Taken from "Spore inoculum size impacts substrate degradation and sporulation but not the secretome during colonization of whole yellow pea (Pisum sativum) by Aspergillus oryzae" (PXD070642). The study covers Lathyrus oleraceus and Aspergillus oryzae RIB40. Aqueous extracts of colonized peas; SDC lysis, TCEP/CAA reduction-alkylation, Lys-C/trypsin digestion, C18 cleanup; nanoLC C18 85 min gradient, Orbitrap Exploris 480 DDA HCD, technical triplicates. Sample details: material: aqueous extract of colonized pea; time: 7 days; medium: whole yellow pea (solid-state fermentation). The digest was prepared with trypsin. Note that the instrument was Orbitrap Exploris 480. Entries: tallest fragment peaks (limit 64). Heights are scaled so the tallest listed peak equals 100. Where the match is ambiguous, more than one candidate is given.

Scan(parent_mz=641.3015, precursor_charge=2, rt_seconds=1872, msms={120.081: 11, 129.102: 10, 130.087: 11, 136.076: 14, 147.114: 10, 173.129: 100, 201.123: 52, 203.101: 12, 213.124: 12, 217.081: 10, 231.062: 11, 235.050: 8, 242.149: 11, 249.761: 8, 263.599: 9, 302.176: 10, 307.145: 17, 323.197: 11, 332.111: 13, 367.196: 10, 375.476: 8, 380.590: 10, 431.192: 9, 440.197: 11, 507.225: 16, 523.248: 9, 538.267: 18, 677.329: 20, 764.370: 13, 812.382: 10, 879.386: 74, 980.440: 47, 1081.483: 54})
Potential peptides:
1. SLTTDSGLAEC(cam)K: 0.99
PTMs: carbamidomethylation on C11; Cleavages seen: 8 of 11; Order not shown by the fragments: S1-L2, G7-L8, A9-E10
Peaks accounted for:
ion	m/z
a2	173.129
y8	879.386
y10	1081.483
b2	201.123
y9	980.440
y6	677.329
y2	307.145
y4	507.225
y7	764.370
internal TT	203.101
internal GLA	242.149
y1-17	130.087
y8^2	440.197
internal TD	217.081
y1-18	129.102
b3	302.176
y1	147.114
y8-18^2	431.192